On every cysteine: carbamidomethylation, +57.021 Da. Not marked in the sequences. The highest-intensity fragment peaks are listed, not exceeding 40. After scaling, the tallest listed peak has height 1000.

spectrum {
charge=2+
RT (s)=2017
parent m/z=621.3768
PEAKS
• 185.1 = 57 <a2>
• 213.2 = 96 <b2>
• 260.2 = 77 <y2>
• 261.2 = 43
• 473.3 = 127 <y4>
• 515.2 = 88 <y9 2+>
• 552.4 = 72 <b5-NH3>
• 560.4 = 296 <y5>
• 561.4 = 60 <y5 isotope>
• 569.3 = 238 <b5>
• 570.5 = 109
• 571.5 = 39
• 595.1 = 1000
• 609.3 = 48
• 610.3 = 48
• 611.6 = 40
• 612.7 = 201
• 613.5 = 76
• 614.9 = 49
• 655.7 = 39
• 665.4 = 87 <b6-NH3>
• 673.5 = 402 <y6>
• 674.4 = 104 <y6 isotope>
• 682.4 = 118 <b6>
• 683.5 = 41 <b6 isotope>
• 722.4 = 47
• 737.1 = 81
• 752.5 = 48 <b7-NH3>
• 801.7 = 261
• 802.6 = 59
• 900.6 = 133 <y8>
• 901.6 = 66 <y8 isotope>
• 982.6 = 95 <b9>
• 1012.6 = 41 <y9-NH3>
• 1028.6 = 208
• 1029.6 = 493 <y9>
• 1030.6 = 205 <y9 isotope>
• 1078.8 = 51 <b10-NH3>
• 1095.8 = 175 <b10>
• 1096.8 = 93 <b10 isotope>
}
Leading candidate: VIENLLSNVLK (firm, 99%)
PTMs: none | Chemical formula: C56H100N14O17 | Calculated mass: 1240.7391 Da | Mass error: -0.0 ppm | Bond coverage: 7 of 10 | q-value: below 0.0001 | Measured neutral mass: 1240.739 Da | Residues the ladder does not order: V1-I2, N4-L5, N8-V9

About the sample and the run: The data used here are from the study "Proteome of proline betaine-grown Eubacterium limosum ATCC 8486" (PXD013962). organism=Eubacterium limosum. The sample: strain: ATCC 8486; material: cells; medium: defined medium with 50 mM proline betaine; treatment: growth substrate proline betaine. The sample was digested using trypsin. Mass spectrometer used: Orbitrap Fusion. MS2 resolution: low (0.5 m/z tolerance).